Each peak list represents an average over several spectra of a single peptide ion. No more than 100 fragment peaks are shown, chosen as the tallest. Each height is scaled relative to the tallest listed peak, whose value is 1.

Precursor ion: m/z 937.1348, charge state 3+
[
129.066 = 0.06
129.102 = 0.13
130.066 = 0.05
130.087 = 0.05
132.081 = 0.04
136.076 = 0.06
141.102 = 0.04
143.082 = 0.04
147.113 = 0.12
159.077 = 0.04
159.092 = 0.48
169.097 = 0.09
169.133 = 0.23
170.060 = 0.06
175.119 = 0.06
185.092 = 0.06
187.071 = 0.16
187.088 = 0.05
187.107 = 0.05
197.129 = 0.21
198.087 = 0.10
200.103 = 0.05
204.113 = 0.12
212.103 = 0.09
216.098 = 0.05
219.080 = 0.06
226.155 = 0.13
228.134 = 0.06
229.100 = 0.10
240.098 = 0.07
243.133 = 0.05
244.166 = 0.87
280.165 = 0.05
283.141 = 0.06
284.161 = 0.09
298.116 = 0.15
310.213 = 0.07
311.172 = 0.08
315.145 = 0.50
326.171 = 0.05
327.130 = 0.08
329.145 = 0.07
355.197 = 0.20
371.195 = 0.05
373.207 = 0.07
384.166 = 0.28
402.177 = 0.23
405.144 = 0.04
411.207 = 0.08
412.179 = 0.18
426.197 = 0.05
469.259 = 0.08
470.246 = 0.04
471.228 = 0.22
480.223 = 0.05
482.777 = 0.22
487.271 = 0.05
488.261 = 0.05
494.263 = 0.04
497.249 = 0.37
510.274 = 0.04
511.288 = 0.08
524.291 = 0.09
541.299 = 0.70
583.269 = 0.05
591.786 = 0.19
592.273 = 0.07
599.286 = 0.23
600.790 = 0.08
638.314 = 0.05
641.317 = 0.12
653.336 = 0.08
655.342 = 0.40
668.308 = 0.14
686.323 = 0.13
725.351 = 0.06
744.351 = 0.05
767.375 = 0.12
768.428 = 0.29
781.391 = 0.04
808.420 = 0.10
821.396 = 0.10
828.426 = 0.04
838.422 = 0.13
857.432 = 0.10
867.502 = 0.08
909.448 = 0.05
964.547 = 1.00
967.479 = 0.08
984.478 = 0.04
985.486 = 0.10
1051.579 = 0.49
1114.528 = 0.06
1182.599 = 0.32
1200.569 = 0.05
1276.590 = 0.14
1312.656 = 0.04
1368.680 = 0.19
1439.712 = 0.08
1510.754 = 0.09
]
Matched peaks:
y1 +K	147.11
y2 +P	244.17
y3 +E	373.21
y3++	187.11
y5 +PA	541.30
y6 +N	655.34
y7 +I	768.43
y8 +V	867.50
y9 +P	964.55
y9++	482.78
y10 +S	1051.58
y13 +GEM	1368.68
y14 +A	1439.71
y15 +A	1510.75
b2 +WQ	315.15
b3 +S	402.18
b8	985.49
b10 +QS	1200.57
y1-H2O	129.10
y1-NH3	130.09
y2-H2O	226.16
y3-H2O	355.20
y6-NH3	638.31
b2-NH3	298.12
b3-H2O	384.17
b4-H2O	497.25
b6-H2O	725.35
b7-H2O	838.42
b8-H2O	967.48
int(AG)	129.07
int(PA-CO)	141.10
int(AA)	143.08
int(GE-CO)	159.08
int(PA)	169.10
int(PV-CO)	169.13
int(SP)	185.09
int(GE)	187.07
int(PV)	197.13
int(QS-H2O)	198.09
int(AAG)	200.10
int(NP)	212.10
int(QS)	216.10
int(MS)	219.08
int(IN)	228.13
int(PM)	229.10
int(LE)	243.13
int(NPA)	283.14
int(SPV)	284.16
int(PVI)	310.21
int(AAGE)	329.15
int(LEQ)	371.20
int(GEMS)	405.14
int(NPAE)	412.18
int(PMLE)	471.23
int(PMLEQ)	599.29
int(PMLEQS)	686.32
imm W	159.09
Candidate: WQSLPMLEQSVAAGEMSPVINPAEPK 0.99
Mods: none
Monoisotopic mass: 2808.3826 Da
Bonds covered: 16 of 25

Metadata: The sample was obtained from Escherichia coli. Fragmentation method: HCD.